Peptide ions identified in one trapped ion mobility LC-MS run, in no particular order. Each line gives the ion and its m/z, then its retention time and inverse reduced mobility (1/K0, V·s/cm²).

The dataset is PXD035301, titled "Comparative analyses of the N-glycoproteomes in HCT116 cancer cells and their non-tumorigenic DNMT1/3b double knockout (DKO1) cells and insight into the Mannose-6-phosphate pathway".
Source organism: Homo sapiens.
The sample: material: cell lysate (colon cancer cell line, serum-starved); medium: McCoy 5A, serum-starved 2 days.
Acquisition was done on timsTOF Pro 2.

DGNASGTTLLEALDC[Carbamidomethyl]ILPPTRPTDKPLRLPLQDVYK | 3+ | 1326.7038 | 95.7 min | 1.276
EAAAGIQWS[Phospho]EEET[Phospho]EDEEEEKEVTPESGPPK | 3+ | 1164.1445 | 61.2 min | 1.042
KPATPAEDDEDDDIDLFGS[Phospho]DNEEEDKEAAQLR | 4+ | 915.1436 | 61.9 min | 1.067
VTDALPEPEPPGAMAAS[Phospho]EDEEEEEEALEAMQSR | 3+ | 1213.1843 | 86.7 min | 1.099
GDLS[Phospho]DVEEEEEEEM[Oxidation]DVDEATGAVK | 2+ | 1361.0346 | 68.4 min | 1.252
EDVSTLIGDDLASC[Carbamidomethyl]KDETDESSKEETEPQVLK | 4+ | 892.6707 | 64.3 min | 1.028
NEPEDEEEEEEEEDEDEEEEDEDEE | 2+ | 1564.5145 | 41.7 min | 1.288
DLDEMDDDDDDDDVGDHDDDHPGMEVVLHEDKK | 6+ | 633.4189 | 49.2 min | 0.829
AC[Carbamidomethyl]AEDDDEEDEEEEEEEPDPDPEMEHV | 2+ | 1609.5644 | 50.7 min | 1.353
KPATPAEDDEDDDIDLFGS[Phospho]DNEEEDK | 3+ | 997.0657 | 59.2 min | 0.981